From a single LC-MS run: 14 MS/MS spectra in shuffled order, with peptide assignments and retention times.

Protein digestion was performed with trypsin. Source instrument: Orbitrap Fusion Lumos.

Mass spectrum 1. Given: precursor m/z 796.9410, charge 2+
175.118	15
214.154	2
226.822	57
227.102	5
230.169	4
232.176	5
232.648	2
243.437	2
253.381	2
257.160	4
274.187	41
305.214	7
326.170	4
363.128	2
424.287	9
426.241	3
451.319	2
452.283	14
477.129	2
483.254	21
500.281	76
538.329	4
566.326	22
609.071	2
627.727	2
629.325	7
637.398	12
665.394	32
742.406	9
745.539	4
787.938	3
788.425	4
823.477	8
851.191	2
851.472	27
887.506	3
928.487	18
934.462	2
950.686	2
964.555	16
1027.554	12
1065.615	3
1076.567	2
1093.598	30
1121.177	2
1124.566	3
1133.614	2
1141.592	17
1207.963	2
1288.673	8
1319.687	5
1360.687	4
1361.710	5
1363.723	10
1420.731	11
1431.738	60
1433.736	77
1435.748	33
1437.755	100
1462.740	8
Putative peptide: [TMTpro]-FNVWLEPEVR (near certain)
Explained peaks: y1 at 175.118, y2 at 274.187, y4 at 500.281, y5 at 629.325, y6 at 742.406, y7 at 928.487, y8 at 1027.554, y9 at 1141.592, b1 at 452.283, b2 at 566.326, b3 at 665.394, b4 at 851.472, b5 at 964.555, b6 at 1093.598, b8 at 1319.687, y2-NH3 at 257.160, y4-NH3 at 483.254, y9-NH3 at 1124.566, b6-NH3 at 1076.567, a1 at 424.287, a2 at 538.329, a3 at 637.398, a4 at 823.477, precursor-H2O++ at 787.938, precursor-NH3++ at 788.425, EP internal at 227.102, PEV internal at 326.170, intact tag at 305.214
RT: 84.2 min

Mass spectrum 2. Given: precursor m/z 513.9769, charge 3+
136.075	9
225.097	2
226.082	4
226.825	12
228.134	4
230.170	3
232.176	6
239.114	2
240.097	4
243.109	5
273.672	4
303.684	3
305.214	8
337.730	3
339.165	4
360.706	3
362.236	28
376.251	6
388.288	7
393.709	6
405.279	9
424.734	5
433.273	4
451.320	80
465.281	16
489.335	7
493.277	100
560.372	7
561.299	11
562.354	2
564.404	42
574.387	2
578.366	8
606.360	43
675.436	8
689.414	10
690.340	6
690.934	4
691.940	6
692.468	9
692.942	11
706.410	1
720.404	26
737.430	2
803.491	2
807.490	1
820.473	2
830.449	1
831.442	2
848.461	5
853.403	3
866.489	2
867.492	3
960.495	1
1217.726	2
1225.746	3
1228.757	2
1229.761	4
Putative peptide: [TMTpro]-GMLNQQLK[TMTpro] (near certain)
Explained peaks: y1 at 451.320, y2 at 564.404, y3 at 692.468, b1 at 362.236, b2 at 493.277, b3 at 606.360, b4 at 720.404, b5 at 848.461, y3-NH3 at 675.436, y4-NH3 at 803.491, b5-H2O at 830.449, b5-NH3 at 831.442, a2 at 465.281, a3 at 578.366, a5 at 820.473, LN internal at 228.134, NQ internal at 243.109, intact tag at 305.214
Probable co-eluting peptide: [TMTpro]-AIAEYESEVAR (3+, m/z 514.61): b2 at 489.335, b3 at 560.372, y5 at 561.299, b4 at 689.414, y6 at 690.340, y7 at 853.403
RT: 58.8 min

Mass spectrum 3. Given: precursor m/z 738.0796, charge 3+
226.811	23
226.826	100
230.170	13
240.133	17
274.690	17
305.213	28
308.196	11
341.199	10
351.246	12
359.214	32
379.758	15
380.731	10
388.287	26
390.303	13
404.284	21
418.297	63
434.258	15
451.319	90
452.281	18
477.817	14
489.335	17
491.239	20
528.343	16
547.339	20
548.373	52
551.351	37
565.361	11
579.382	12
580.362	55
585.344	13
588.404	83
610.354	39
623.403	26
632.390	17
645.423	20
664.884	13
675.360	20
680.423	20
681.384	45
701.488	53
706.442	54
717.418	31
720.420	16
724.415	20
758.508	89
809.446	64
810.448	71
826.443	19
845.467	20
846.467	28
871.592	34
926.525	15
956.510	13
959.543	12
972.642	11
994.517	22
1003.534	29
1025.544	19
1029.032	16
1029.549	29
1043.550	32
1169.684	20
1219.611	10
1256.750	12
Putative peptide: [TMTpro]-FSAAQFSPLLEHEK[TMTpro] (near certain)
Explained peaks: y1 at 451.319, y2 at 580.362, y3 at 717.418, y3++ at 359.214, y4 at 846.467, y5 at 959.543, y7 at 1169.684, y7++ at 585.344, b1 at 452.281, b3 at 610.354, b4 at 681.384, b5 at 809.446, b6 at 956.510, b7 at 1043.550, b7-H2O at 1025.544, intact tag at 305.213
RT: 77.9 min

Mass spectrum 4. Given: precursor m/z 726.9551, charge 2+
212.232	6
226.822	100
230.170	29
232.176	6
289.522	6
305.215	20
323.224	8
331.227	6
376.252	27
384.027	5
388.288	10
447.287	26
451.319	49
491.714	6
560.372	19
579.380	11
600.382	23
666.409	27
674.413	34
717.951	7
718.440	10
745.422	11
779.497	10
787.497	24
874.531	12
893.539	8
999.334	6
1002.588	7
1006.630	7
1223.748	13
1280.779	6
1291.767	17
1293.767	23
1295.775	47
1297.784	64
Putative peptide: [TMTpro]-AALNLSQK[TMTpro] (near certain)
Explained peaks: y1 at 451.319, y2 at 579.380, y3 at 666.409, y4 at 779.497, y5 at 893.539, y6 at 1006.630, b1 at 376.252, b2 at 447.287, b3 at 560.372, b4 at 674.413, b5 at 787.497, b6 at 874.531, b7 at 1002.588, precursor-H2O++ at 717.951, precursor-NH3++ at 718.440, intact tag at 305.215
RT: 57.1 min

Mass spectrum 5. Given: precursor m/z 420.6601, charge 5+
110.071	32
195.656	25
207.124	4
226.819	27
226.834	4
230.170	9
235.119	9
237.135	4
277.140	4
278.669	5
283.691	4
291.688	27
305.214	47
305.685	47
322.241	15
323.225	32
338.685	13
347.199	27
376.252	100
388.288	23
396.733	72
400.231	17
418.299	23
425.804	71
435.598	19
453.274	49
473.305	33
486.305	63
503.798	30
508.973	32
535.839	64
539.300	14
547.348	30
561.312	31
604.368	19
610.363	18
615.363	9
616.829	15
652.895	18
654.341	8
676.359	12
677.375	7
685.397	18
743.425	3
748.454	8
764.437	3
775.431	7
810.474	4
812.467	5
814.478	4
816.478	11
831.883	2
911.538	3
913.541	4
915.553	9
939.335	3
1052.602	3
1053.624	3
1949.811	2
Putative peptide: [TMTpro]-IK[TMTpro]QDTIVHRPQR (near certain)
Explained peaks: y3 at 400.231, y4++ at 278.669, y5++ at 347.199, y6++ at 396.733, y7++ at 453.274, y8++ at 503.798, y9++ at 561.312, b1 at 418.299, b2++ at 425.804, b4++ at 547.348, y4-NH3 at 539.300, y5-NH3 at 676.359, y5-NH3++ at 338.685, y6-NH3 at 775.431, y10-NH3++ at 616.829, Imm-H at 110.071, intact tag at 305.214
RT: 39.1 min

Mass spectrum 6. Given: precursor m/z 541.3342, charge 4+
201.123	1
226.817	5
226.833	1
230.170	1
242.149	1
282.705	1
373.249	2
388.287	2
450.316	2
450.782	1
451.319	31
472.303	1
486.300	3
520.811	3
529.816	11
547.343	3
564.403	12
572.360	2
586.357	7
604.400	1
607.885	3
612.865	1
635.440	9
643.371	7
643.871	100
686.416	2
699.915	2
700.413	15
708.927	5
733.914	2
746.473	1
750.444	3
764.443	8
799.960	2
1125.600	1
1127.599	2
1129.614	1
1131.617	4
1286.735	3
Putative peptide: [TMTpro]-TRPIQASLDLQALK[TMTpro] (near certain)
Explained peaks: y1 at 451.319, y2 at 564.403, y2++ at 282.705, y3 at 635.440, b5++ at 450.782, b6++ at 486.300, b7++ at 529.816, b8++ at 586.357, b9 at 1286.735, b9++ at 643.871, b10++ at 700.413, b11++ at 764.443, b12++ at 799.960, y4-NH3 at 746.473, b7-H2O++ at 520.811, SL internal at 201.123, IQ internal at 242.149
RT: 72.7 min

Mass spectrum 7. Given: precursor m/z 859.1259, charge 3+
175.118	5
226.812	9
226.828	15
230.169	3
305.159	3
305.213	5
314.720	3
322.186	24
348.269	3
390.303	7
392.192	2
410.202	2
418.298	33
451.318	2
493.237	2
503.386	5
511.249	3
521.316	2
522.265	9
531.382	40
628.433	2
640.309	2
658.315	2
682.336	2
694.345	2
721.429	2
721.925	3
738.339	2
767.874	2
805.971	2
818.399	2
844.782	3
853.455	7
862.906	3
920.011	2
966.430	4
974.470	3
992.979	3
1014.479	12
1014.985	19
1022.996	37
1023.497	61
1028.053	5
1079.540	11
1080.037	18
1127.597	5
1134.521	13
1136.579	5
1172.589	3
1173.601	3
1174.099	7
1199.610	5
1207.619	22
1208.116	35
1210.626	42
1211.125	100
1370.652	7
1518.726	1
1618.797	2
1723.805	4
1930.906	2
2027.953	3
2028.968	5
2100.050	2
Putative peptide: [TMTpro]-LIPPSQTFPRPAPMSEAEFR (near certain)
Explained peaks: y1 at 175.118, y2 at 322.186, y4 at 522.265, y6 at 738.339, y8 at 966.430, y10 at 1134.521, y12++ at 694.345, y13++ at 767.874, y14++ at 818.399, y17++ at 974.470, y18++ at 1022.996, y18+++ at 682.336, y19++ at 1079.540, b1 at 418.298, b2 at 531.382, b3 at 628.433, b10++ at 721.429, b18++ at 1127.597, y2-NH3 at 305.159, y12-NH3 at 1370.652, y17-NH3 at 1930.906, y18-NH3 at 2027.953, y18-NH3++ at 1014.479, a1 at 390.303, a2 at 503.386, precursor-NH3+++ at 853.455, PPSQ internal at 410.202, PPSQT internal at 511.249, PPSQTF internal at 658.315, intact tag at 305.213, b10++ M+1 at 721.925, y18-NH3++ M+1 at 1014.985, y18++ M+1 at 1023.497, y19++ M+1 at 1080.037, y18-NH3 M+1 at 2028.968
RT: 75.2 min

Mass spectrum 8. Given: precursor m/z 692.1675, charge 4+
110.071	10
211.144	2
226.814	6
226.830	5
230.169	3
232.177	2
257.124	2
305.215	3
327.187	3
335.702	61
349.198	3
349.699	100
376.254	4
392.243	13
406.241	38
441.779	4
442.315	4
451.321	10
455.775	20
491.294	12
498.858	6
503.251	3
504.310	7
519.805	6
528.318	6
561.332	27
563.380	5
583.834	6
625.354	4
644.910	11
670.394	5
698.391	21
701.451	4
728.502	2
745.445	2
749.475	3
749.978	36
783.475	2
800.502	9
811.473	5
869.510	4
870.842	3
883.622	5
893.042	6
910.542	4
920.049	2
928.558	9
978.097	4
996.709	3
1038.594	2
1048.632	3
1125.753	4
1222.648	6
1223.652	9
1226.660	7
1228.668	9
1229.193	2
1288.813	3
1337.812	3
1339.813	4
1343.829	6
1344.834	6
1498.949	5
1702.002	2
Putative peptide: [TMTpro]-AQGHIVAGQTPLYEIK[TMTpro]K[TMTpro] (near certain)
Explained peaks: y1 at 451.321, y2 at 883.622, y2++ at 442.315, y3 at 996.709, y3++ at 498.858, y4 at 1125.753, y4++ at 563.380, y5 at 1288.813, y5++ at 644.910, y6++ at 701.451, y7 at 1498.949, y7++ at 749.978, y8++ at 800.502, y10++ at 893.042, y11++ at 928.558, y12++ at 978.097, b1 at 376.254, b2 at 504.310, b3 at 561.332, b4 at 698.391, b4++ at 349.699, b5 at 811.473, b5++ at 406.241, b6 at 910.542, b6++ at 455.775, b7++ at 491.294, b8 at 1038.594, b8++ at 519.805, b9++ at 583.834, y11-NH3++ at 920.049, b10-H2O++ at 625.354, a4 at 670.394, a5 at 783.475, PL internal at 211.144, AGQ internal at 257.124, PLYE internal at 503.251, PLYEIK[TMTpro] internal at 1048.632, Imm-H at 110.071, intact tag at 305.215
RT: 62.5 min

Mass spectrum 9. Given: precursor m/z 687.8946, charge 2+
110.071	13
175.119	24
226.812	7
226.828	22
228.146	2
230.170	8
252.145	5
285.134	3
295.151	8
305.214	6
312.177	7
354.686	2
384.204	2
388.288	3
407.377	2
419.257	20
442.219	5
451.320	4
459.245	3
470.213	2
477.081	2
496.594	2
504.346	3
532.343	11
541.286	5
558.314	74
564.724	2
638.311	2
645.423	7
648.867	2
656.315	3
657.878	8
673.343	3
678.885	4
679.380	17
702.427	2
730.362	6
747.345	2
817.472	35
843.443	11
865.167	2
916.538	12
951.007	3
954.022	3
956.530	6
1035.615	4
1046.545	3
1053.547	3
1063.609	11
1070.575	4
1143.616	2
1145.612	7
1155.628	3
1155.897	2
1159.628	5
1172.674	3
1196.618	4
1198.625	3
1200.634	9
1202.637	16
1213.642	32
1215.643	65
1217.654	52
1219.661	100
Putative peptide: [TMTpro]-NILGDVFHR (near certain)
Explained peaks: y1 at 175.119, y2 at 312.177, y3 at 459.245, y4 at 558.314, y5 at 673.343, y6 at 730.362, y7 at 843.443, y8 at 956.530, b1 at 419.257, b2 at 532.343, b3 at 645.423, b5 at 817.472, b6 at 916.538, b7 at 1063.609, y2-NH3 at 295.151, y3-NH3 at 442.219, y4-NH3 at 541.286, y5-NH3 at 656.315, a2 at 504.346, a7 at 1035.615, precursor-H2O++ at 678.885, precursor-NH3++ at 679.380, FH internal at 285.134, VFH internal at 384.204, Imm-H at 110.071, intact tag at 305.214
RT: 72.2 min

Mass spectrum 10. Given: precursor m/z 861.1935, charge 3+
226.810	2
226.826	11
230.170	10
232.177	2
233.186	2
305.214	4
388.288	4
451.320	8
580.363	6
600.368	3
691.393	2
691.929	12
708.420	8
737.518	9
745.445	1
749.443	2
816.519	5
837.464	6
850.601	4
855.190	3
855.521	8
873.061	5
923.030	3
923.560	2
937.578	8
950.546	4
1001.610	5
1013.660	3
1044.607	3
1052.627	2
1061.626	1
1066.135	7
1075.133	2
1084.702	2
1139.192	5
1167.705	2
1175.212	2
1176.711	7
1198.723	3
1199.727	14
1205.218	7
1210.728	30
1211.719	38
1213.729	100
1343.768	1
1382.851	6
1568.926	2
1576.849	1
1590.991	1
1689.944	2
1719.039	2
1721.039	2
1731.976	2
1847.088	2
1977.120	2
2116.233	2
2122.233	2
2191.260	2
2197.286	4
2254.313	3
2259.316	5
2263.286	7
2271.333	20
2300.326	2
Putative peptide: [TMTpro]-K[TMTpro]IYADK[TMTpro]LEQEK[TMTpro] (near certain)
Explained peaks: y1 at 451.320, y2 at 580.363, y3 at 708.420, y4 at 837.464, y5 at 950.546, y6 at 1382.851, y6++ at 691.929, y7++ at 749.443, y8 at 1568.926, y9 at 1731.976, y10++ at 923.030, b1 at 737.518, b2 at 850.601, b3 at 1013.660, b4 at 1084.702, b5 at 1199.727, b5++ at 600.368, b6++ at 816.519, b7++ at 873.061, b8++ at 937.578, b9++ at 1001.610, b10++ at 1066.135, y3-NH3 at 691.393, precursor-H2O+++ at 855.190, precursor-NH3+++ at 855.521, intact tag at 305.214
RT: 58.7 min

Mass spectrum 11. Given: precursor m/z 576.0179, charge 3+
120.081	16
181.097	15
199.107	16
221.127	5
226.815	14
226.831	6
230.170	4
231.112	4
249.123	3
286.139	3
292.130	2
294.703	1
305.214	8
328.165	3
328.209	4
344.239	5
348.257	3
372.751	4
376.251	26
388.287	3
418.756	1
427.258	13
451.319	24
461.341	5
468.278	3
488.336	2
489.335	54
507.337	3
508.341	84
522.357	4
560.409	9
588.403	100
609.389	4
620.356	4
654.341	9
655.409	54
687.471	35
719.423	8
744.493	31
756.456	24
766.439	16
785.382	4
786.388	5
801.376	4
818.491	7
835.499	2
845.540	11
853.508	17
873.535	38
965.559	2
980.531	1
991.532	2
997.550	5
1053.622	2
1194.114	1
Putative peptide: [TMTpro]-ALVVGEPTFGK[TMTpro] (near certain)
Explained peaks: y1 at 451.319, y2 at 508.341, y3 at 655.409, y3++ at 328.209, y4 at 756.456, y5 at 853.508, y5++ at 427.258, b1 at 376.251, b2 at 489.335, b3 at 588.403, b4 at 687.471, b5 at 744.493, b6 at 873.535, y5-H2O at 835.499, b8-H2O at 1053.622, a1 at 348.257, a2 at 461.341, a3 at 560.409, a6 at 845.540, PT-H2O internal at 181.097, PT internal at 199.107, TF-CO internal at 221.127, TF-H2O internal at 231.112, TF internal at 249.123, VGE internal at 286.139, Imm-F at 120.081, intact tag at 305.214
RT: 73.5 min

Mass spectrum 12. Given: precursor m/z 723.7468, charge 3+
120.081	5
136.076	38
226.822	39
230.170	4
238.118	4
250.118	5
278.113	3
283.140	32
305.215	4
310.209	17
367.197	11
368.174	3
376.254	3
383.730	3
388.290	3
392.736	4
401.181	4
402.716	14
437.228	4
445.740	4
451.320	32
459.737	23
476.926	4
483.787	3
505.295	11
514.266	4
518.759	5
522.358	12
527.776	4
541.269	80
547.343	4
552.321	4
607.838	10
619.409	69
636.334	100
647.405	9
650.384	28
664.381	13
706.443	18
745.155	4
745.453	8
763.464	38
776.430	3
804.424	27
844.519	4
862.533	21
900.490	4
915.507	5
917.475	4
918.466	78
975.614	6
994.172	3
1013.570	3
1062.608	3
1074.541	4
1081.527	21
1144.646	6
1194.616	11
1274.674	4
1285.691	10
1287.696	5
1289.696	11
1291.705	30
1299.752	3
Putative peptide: [TMTpro]-AEMPANYLIVGSPAK[TMTpro] (near certain)
Explained peaks: y1 at 451.320, y2 at 522.358, y3 at 619.409, y3++ at 310.209, y4 at 706.443, y5 at 763.464, y6 at 862.533, y7 at 975.614, b1 at 376.254, b2 at 505.295, b3 at 636.334, b5 at 804.424, b6 at 918.466, b7 at 1081.527, b8 at 1194.616, y5-H2O at 745.453, y6-H2O at 844.519, b9-H2O at 1289.696, a5 at 776.430, NY-CO internal at 250.118, NY internal at 278.113, PAN internal at 283.140, Imm-Y at 136.076, intact tag at 305.215
RT: 77.6 min

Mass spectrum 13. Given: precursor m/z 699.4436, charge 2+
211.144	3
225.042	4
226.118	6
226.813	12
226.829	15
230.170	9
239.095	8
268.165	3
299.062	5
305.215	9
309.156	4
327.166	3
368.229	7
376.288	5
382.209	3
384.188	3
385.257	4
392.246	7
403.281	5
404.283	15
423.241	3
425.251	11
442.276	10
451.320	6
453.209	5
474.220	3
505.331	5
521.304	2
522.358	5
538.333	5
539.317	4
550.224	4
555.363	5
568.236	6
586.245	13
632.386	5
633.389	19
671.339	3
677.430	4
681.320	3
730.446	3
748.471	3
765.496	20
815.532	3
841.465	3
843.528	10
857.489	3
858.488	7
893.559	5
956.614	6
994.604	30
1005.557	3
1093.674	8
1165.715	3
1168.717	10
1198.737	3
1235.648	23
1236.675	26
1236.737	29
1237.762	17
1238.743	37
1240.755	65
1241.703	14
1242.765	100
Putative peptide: [TMTpro]-VTQPIIGPLR (near certain)
Explained peaks: y3 at 385.257, y4 at 442.276, y5 at 555.363, y7 at 765.496, y8 at 893.559, y9 at 994.604, b1 at 404.283, b2 at 505.331, b3 at 633.389, b4 at 730.446, b5 at 843.528, b6 at 956.614, y3-NH3 at 368.229, y4-NH3 at 425.251, y5-NH3 at 538.333, y7-NH3 at 748.471, a1 at 376.288, a5 at 815.532, IGP internal at 268.165, TQP-H2O internal at 309.156, TQP internal at 327.166, intact tag at 305.215
RT: 68.2 min

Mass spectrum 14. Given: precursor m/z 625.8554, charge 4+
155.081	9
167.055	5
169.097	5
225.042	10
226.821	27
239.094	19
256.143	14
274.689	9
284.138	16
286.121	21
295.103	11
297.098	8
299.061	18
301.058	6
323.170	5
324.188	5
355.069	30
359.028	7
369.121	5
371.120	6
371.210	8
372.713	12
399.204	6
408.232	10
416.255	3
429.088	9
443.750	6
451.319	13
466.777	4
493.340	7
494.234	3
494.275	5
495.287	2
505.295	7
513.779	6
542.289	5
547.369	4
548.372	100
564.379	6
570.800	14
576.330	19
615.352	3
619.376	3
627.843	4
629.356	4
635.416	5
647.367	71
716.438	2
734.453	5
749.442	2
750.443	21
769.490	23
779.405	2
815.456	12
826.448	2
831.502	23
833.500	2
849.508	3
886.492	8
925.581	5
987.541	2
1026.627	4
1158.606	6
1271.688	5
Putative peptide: [TMTpro]-AEAAPAATGGGIPGMLPWPK[TMTpro] (very likely)
Explained peaks: y1 at 451.319, y2 at 548.372, y2++ at 274.689, y3 at 734.453, y4 at 831.502, y4++ at 416.255, y8++ at 615.352, b2 at 505.295, b3 at 576.330, b4 at 647.367, b6 at 815.456, b7 at 886.492, b8 at 987.541, b11 at 1158.606, b12 at 1271.688, y3-H2O at 716.438, b4-H2O at 629.356, a4 at 619.376, PG internal at 155.081, AP internal at 169.097, PW-CO internal at 256.143, PW internal at 284.138, PGM internal at 286.121, IPGM internal at 399.204, LPWP internal at 494.275
RT: 84.8 min